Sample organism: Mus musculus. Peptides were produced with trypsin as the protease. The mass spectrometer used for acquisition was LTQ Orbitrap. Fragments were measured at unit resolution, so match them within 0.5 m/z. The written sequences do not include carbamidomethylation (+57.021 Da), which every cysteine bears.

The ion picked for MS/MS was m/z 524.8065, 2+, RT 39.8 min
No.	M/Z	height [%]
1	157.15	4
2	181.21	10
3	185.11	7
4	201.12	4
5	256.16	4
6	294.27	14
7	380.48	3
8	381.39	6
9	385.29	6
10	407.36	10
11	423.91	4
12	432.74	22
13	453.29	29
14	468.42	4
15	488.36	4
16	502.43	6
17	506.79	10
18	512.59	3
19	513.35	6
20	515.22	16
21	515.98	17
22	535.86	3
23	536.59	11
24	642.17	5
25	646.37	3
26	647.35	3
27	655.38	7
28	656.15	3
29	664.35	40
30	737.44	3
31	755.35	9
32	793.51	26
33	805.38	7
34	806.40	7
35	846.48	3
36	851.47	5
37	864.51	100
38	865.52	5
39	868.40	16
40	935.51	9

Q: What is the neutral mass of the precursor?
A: Applying (m/z − 1.00728) × 2 yields 1047.598 Da.

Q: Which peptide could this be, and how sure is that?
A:
- LAAEQELIR[+6.0201] (confidence 99%)

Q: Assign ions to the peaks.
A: {"181.21": "y1", "294.27": "y2", "407.36": "y3", "664.35": "y5", "793.51": "y6", "864.51": "y7", "432.74": "y7++", "935.51": "y8", "468.42": "y8++", "185.11": "b2", "256.16": "b3", "385.29": "b4", "513.35": "b5", "755.35": "b7", "868.40": "b8", "646.37": "y5-H2O", "846.48": "y7-H2O", "737.44": "b7-H2O", "851.47": "b8-NH3", "157.15": "a2", "515.98": "parent-H2O++", "865.52": "y7 M+1"}

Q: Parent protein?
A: Plectin (Plec, Q9QXS1), residues 1854 to 1862.